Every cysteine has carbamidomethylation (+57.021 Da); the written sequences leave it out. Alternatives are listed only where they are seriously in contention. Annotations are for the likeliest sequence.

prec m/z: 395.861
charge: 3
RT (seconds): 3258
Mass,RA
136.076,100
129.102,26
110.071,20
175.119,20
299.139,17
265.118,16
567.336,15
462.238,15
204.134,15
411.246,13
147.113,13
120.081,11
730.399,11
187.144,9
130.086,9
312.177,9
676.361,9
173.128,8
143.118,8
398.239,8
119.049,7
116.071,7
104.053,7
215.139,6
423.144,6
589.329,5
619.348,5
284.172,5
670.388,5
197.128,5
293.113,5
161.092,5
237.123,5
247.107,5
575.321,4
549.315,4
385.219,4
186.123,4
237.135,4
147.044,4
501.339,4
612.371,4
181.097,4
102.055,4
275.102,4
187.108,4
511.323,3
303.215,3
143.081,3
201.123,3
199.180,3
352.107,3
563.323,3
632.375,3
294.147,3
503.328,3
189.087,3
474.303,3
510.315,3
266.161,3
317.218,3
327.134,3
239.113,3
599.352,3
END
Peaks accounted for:
175.119  y1
312.177  y2
411.246  y3
510.315  y4
567.336  y5
284.172  y5^2
730.399  y6
327.134  b2
299.139  a2
237.135  internal-VH
265.118  internal-YE-CO
275.102  internal-YE-H2O
293.113  internal-YE
102.055  E immonium
110.071  H immonium
136.076  Y immonium
Possible identities:
  YYEYGVVHR: 99%
Mods: none; Monoisotopic mass: 1184.5615 Da; Cleavages seen: 7 of 8; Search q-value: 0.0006; Neutral mass: 1184.561 Da; Residues the ladder does not order: none

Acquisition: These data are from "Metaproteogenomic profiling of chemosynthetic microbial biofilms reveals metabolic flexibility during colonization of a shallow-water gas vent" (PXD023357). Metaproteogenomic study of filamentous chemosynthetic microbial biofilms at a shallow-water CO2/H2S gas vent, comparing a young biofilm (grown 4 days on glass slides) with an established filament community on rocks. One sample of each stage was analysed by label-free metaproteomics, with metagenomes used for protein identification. Sample details: organism: microbial mat metagenome (Epsilon- and Gammaproteobacteria); material: filamentous microbial biofilm; setting: shallow-water marine gas vent, about 3 m depth; extract: total protein, Laemmli buffer and urea, in-gel trypsin digest; method: label-free nanoLC-MS/MS, C18, Q Exactive HF, data-dependent acquisition. Proteolysis was carried out with trypsin.